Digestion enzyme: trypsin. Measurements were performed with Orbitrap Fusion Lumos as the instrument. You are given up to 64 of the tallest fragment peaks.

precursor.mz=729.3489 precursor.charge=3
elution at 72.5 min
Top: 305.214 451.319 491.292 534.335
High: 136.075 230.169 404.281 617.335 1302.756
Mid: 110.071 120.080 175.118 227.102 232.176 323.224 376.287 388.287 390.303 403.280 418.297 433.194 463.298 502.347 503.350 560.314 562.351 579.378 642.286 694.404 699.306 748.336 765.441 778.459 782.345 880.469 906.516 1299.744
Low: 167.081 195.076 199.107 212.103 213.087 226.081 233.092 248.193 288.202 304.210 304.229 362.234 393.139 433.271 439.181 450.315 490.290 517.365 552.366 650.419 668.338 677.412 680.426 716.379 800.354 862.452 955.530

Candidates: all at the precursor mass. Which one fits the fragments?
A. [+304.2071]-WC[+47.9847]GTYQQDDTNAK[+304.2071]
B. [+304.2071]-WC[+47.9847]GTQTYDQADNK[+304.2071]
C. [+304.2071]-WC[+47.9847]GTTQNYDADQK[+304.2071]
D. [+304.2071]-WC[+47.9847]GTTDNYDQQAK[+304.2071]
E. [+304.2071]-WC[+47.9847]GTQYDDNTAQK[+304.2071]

[+304.2071]-WC[+47.9847]GTTQNYDADQK[+304.2071], labeled C.

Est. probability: 90%
Annotated peaks:
b1 491.29
y1 451.32
tag ion 305.21
Imm-Y 136.08
y3 694.40
y2 579.38
y2-17 562.35
a1 463.30
b3 699.31
b2 642.29
b4-18 782.35
y4 765.44
y5 880.47
int NYD 393.14
b4 800.35
y5-18 862.45